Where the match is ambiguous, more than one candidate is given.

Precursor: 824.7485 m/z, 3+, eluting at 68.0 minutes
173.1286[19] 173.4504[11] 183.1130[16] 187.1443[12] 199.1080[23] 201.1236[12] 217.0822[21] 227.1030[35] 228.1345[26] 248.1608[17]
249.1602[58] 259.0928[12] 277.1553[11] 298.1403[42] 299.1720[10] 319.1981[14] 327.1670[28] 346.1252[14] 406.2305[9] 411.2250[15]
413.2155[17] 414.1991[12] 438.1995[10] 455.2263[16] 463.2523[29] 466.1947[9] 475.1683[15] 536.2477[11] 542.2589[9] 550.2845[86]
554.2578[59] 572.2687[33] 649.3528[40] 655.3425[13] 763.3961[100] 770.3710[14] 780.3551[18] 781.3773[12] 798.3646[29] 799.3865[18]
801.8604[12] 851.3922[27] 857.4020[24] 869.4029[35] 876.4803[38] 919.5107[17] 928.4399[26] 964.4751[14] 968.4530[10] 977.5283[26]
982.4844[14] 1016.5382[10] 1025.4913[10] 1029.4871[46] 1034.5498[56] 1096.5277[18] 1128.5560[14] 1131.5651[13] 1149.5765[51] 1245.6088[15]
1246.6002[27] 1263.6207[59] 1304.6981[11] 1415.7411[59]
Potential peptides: {"GAVPTGASGTPEAINN[Deamidated]GTINVSGSATK": "almost certain, 98%"}
Modified residues: deamidation on N16
Elemental formula: C102H170N30O41
Theoretical neutral mass: 2471.2140 Da
Organism: Fusobacterium nucleatum
Order not fixed by the main ion series: G1-V3, P4-E12, T26-K27
Assigned peaks:
248.1608 y2
319.1981 y3
406.2305 y4
463.2523 y5
550.2845 y6
649.3528 y7
763.3961 y8
876.4803 y9
977.5283 y10
1034.5498 y11
1149.5765 y12
1263.6207 y13
228.1345 b3
1025.4913 b12
1096.5277 b13
1016.5382 y11-H2O
1131.5651 y12-H2O
1245.6088 y13-H2O
1246.6002 y13-NH3
199.1080 internal PT
227.1030 internal PE
298.1403 internal PEA
299.1720 internal AIN
327.1670 internal PTGA
411.2250 internal PEAI
414.1991 internal AINN[Deamidated]

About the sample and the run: The sample is from Fusobacterium nucleatum subsp. nucleatum ATCC 23726. Sample conditions: strain: ATCC 23726; material: cells; genome: NZ_CP028109.1. Digestion was done with trypsin. Fragmentation was carried out by HCD, with Orbitrap Fusion as the instrument.